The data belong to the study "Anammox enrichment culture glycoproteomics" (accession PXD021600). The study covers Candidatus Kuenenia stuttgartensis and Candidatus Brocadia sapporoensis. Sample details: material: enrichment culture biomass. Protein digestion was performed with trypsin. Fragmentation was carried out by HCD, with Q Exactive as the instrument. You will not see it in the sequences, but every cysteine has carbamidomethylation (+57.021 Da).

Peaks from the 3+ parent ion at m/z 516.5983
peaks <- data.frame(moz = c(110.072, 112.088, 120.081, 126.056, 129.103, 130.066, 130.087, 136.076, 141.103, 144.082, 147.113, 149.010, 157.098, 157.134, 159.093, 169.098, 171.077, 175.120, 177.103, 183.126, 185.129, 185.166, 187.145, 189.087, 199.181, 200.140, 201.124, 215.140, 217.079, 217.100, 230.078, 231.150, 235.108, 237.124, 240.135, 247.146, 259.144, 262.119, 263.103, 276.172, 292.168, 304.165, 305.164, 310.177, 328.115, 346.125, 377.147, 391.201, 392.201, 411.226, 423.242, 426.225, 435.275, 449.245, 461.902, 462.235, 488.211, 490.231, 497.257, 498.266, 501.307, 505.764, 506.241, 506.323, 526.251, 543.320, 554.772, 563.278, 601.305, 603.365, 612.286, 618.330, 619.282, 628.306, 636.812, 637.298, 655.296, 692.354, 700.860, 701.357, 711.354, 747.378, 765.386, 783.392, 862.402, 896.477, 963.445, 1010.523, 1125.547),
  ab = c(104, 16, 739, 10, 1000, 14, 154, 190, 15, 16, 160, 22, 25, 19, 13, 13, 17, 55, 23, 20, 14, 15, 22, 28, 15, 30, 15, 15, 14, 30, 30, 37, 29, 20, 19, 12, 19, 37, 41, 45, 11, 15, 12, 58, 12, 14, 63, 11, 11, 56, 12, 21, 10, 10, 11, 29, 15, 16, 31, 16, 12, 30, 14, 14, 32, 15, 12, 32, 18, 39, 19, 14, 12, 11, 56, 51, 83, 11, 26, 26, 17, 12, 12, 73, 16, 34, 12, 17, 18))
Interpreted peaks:
* 147.113 = y1
* 310.177 = y2
* 411.226 = y3
* 526.251 = y4
* 655.296 = y5
* 783.392 = y6
* 392.201 = y6²⁺
* 896.477 = y7
* 1010.523 = y8
* 505.764 = y8²⁺
* 1125.547 = y9
* 563.278 = y9²⁺
* 636.812 = y10²⁺
* 700.860 = y11²⁺
* 276.172 = b2
* 423.242 = b3
* 129.103 = y1-H2O
* 130.087 = y1-NH3
* 292.168 = y2-H2O
* 259.144 = b2-NH3
* 230.078 = int. DN
* 235.108 = int. FD-CO
* 263.103 = int. FD
* 328.115 = int. EDT-H2O
* 346.125 = int. EDT
* 377.147 = int. FDN
* 391.201 = int. KFD
* 490.231 = int. FDNL
* 120.081 = imm(F)
* 136.076 = imm(Y)
* 701.357 = y11²⁺+i
Peptide candidates:
- FKFDNLKEDTYK: high
Formula: C72H106N16O22
Theoretical neutral mass: 1546.7668 Da
Precursor error: +4.1 ppm
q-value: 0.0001
Order not fixed by the main ion series: none
Probably co-isolated: FNNCLAIVDAHNR/3 at m/z 515.25, with y1 175.120, b2 262.119, y3 426.225, y4 497.257, y5 612.286, y6 711.354